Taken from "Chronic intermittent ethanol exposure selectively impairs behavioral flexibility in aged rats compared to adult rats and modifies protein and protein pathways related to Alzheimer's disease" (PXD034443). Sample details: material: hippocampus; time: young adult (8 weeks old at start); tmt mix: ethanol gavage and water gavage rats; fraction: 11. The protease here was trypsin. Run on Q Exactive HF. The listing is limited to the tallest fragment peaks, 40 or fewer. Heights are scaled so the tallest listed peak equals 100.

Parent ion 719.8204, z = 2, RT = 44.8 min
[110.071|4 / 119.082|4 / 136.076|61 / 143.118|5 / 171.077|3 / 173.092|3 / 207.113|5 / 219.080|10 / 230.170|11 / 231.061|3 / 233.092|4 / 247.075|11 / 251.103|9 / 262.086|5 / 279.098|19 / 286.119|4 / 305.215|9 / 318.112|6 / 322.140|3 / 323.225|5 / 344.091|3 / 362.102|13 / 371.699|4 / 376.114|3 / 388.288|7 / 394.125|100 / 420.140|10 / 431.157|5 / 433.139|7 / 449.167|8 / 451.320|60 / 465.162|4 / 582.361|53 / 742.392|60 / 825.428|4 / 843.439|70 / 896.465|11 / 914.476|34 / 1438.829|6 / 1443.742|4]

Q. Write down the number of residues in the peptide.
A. The peptide is 9 residues long.

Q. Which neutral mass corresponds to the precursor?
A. Computed: 1437.626 Da. Method: (m/z − 1.00728) × 2.

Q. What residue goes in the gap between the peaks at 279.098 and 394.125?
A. The two peaks differ by 115.027; this matches aspartate (D), residue mass 115.027.

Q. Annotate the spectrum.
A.
| m/z | ion |
|---|---|
| 451.320 | y1 |
| 582.361 | y2 |
| 742.392 | y3 |
| 843.439 | y4 |
| 914.476 | y5 |
| 279.098 | b2 |
| 394.125 | b3 |
| 825.428 | y4-H2O |
| 896.465 | y5-H2O |
| 376.114 | b3-H2O |
| 251.103 | a2 |
| 173.092 | int(AT) |
| 219.080 | int(DM-CO) |
| 231.061 | int(DD) |
| 247.075 | int(DM) |
| 262.086 | int(TC[+57.0215]) |
| 318.112 | int(DMA) |
| 362.102 | int(DDM) |
| 433.139 | int(DDMA) |
| 136.076 | imm Y |
| 305.215 | intact tag |

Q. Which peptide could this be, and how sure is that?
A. {"YDDMATC[+57.0215]MK[+304.2071]": "high"}

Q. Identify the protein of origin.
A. 14-3-3 protein theta (Ywhaq, P68255), residues 19 to 27; number of other genes with the same peptide: 1.

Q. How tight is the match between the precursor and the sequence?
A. The m/z should be 719.8204 in theory, so the error is 0.0 ppm.

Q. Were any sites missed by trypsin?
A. Zero missed sites.

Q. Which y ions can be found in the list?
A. y1, y2, y3, y4 and y5.